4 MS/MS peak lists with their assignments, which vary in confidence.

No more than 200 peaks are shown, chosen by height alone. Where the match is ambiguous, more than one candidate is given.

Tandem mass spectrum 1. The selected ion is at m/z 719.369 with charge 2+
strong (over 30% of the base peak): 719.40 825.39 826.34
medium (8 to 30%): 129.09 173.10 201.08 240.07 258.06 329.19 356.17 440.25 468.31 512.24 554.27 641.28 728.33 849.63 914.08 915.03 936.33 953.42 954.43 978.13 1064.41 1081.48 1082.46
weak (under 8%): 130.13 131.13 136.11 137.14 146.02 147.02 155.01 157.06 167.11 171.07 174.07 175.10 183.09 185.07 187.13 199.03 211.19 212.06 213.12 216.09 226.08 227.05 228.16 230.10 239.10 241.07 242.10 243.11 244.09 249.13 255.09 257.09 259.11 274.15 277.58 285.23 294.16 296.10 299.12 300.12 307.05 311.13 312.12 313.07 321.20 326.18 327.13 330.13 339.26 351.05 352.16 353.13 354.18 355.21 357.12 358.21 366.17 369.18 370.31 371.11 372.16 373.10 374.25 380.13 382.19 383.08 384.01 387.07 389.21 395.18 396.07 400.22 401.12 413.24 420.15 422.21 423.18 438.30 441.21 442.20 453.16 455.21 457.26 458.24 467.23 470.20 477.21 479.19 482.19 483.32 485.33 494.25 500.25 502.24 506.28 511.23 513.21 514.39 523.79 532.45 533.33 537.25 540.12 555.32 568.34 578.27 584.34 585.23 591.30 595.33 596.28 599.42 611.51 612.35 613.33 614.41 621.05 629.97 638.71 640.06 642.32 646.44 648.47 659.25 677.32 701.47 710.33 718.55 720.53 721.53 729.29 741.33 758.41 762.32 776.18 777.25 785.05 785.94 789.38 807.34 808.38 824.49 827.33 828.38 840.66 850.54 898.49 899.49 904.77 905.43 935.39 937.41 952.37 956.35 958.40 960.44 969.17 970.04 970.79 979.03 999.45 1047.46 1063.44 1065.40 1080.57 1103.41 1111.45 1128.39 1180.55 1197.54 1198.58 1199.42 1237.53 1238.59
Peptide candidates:
* LSGVQQPSEGVGGGR[Label:13C(6)15N(4)] (near certain, 99%)
Matched intensity: 41%
Bond coverage: 11 of 14
Protein's organism: Homo sapiens
Observed mass: 1436.723 Da
Ion assignments:
y9 825.39
y9 13C 826.34
a2 173.10
y11 1081.48
b3-H2O 240.07
y10 953.42
y8 728.33
a4 329.19
y6 512.24
y11-NH3 or b11-H2O 1064.41
y10-NH3 936.33
b3 258.06
y4 356.17
y7 641.28
b2 201.08
y10 13C 954.43
b5-NH3 or y10-H2O++ 468.31
y9-H2O 807.34
a5 457.26
y10-H2O 935.39
y8 13C 729.29
y10-NH3 13C 937.41
y1 185.07
y11-H2O 1063.44
b5 485.33
y6 13C 513.21
y7 13C 642.32
y13 1237.53
b6 613.33
b6-H2O 595.33
y5 455.21
b5-H2O 467.23
b2-H2O 183.09
y6-H2O 494.25
y13 13C 1238.59

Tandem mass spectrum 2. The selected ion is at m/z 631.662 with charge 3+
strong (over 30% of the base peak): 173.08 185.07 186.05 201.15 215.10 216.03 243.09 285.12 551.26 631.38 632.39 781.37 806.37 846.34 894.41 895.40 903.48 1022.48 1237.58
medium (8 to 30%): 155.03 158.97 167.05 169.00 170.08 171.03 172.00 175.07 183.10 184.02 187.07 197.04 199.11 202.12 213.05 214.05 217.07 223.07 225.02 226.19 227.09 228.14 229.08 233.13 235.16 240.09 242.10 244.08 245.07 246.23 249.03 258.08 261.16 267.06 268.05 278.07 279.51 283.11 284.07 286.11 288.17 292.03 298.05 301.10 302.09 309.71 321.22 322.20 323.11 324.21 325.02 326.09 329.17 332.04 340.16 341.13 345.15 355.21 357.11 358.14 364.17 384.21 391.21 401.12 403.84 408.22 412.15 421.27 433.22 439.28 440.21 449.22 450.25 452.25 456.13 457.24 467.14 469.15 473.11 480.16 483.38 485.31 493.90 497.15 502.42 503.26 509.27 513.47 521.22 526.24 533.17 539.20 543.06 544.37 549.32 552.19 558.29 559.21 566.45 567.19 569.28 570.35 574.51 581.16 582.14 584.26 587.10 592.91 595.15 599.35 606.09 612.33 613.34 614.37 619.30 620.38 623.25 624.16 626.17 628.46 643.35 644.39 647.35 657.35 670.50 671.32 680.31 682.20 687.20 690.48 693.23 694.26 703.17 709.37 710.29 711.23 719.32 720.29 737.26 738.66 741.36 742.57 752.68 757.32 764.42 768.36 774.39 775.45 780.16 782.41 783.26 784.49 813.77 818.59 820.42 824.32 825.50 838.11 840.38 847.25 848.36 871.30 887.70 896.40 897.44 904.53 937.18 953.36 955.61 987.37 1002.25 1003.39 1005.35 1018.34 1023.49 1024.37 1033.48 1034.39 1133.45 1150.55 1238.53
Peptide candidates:
* LENVSLSQQLTETQHR[Label:13C(6)15N(4)] (near certain, 99%)
Matched intensity: 21%
Bond coverage: 13 of 15
Protein's organism: Homo sapiens
Observed mass: 1891.964 Da
Ion assignments:
y6 781.37
y1 185.07
a2 215.10
y7 894.41
b2 243.09
y8 1022.48
y10 1237.58
y4 551.26
y7 13C 895.40
b3 357.11
y6 13C 782.41
y5 680.31
y8 13C 1023.49
y9 1150.55
y2 322.20
y10 13C 1238.53
y10++ 619.30
b4 456.13
y12++ 719.32
y3 450.25
y4 13C 552.19
a3 329.17

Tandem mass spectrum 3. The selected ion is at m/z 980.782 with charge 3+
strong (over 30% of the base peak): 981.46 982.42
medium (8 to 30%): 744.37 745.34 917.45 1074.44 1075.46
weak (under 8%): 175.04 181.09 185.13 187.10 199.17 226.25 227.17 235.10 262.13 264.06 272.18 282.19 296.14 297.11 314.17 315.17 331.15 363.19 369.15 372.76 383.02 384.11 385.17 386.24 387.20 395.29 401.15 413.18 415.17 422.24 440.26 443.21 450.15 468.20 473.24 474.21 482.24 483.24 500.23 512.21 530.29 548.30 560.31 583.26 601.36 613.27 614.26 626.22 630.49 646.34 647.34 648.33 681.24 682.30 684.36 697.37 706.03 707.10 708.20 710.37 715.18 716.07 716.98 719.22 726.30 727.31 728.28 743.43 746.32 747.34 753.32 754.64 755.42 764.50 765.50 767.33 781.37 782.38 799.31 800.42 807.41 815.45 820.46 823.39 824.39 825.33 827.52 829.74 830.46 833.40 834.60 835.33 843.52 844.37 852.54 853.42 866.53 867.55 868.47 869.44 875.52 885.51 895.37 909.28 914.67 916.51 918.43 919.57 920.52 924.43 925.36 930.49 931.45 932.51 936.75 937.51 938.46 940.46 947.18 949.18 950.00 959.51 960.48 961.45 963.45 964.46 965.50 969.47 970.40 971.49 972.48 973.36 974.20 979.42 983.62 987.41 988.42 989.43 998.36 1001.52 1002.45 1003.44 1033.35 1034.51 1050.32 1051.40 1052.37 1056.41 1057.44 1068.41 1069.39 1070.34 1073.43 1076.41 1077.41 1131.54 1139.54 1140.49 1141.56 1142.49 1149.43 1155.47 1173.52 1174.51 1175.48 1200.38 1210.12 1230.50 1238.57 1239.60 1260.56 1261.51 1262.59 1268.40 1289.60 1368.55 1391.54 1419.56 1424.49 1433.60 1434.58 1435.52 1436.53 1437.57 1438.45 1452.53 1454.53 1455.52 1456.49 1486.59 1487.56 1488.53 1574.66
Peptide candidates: unknown
Observed mass: 2939.324 Da

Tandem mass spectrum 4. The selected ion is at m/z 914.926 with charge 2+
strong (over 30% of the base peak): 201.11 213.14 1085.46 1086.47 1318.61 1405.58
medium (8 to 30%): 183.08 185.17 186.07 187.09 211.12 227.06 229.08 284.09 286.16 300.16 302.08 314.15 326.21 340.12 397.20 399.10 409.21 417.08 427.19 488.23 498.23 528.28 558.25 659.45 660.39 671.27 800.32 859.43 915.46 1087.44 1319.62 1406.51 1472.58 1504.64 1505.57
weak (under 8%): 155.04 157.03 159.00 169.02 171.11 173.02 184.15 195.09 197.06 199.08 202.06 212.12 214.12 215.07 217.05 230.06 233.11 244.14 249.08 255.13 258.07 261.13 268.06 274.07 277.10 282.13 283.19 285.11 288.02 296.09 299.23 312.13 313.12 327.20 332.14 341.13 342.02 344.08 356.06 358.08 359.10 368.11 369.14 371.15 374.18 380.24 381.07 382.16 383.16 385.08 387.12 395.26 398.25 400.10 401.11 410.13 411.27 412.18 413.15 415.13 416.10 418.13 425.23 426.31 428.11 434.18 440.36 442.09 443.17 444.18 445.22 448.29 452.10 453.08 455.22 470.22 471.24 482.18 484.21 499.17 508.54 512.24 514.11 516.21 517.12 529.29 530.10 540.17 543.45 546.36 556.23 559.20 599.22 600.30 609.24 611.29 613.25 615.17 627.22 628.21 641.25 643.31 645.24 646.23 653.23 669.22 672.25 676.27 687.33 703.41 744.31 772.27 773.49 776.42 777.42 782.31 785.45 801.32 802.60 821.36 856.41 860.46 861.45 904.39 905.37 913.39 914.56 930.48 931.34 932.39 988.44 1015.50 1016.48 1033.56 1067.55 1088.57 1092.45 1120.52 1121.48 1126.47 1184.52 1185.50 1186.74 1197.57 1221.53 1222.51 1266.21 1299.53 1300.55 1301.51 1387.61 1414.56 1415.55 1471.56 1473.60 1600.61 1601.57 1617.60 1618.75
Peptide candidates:
* EVEGDDVPESIMLEMK[Label:13C(6)15N(2)] (near certain, 99%)
Matched intensity: 26%
Bond coverage: 11 of 15
Protein's organism: Homo sapiens
Observed mass: 1827.837 Da
Ion assignments:
y9 1085.46
y9 13C 1086.47
a2 201.11
y5 659.45
b2 229.08
y2 286.16
y4 528.28
b2-H2O 211.12
b4-H2O or y3-H2O 397.20
b3-H2O 340.12
y7 859.43
y5 13C 660.39
b6-H2O 627.22
b6 645.24
b5-H2O 512.24
b3 358.08
y1 155.04
y7 13C 860.46
b5 530.10
y8 988.44
b6-H2O 13C 628.21
b7 744.31
y9-H2O 1067.55
b6 13C 646.23
y4 13C 529.29

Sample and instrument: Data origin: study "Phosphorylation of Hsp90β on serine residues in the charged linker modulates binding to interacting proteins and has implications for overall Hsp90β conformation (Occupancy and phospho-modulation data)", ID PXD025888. This one is from Homo sapiens. The mass spectrometer was Orbitrap Fusion. MS2 resolution: low (0.5 m/z tolerance).